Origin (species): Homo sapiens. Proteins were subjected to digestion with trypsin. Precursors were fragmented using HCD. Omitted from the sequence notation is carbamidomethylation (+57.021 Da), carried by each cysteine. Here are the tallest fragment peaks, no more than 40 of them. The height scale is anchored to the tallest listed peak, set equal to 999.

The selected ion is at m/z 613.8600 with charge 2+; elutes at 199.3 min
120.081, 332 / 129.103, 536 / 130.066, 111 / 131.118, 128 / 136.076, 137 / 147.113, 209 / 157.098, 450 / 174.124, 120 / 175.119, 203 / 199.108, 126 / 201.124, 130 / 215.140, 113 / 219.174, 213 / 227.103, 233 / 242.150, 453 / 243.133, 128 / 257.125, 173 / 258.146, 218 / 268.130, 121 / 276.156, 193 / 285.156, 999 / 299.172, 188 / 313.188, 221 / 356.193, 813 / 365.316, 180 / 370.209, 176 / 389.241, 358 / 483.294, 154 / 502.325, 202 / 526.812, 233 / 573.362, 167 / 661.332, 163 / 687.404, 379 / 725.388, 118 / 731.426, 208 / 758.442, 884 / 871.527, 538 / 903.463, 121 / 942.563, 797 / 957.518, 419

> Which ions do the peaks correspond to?
147.113 -> y1 +K, 276.156 -> y2 +E, 389.241 -> y3 +L, 502.325 -> y4 +L, 573.362 -> y5 +A, 687.404 -> y6 +N, 758.442 -> y7 +A, 871.527 -> y8 +L, 942.563 -> y9 +A, 157.098 -> b1 +[Carbamyl]-L, 285.156 -> b2 +Q, 356.193 -> b3 +A, 725.388 -> b7, 258.146 -> y2-H2O, 526.812 -> y10-H2O^2+, 268.130 -> b2-NH3, 129.103 -> a1, 215.140 -> int LE-CO, 243.133 -> int LE, 257.125 -> int ANA, 299.172 -> int LAN, 313.188 -> int QAL, 370.209 -> int ALAN

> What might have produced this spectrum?
[Carbamyl]-LQALANALLEK - very high, 99%

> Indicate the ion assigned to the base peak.
m/z 285.156 is assigned as b2, that is, the first 2 residues (LQ), charge 1+.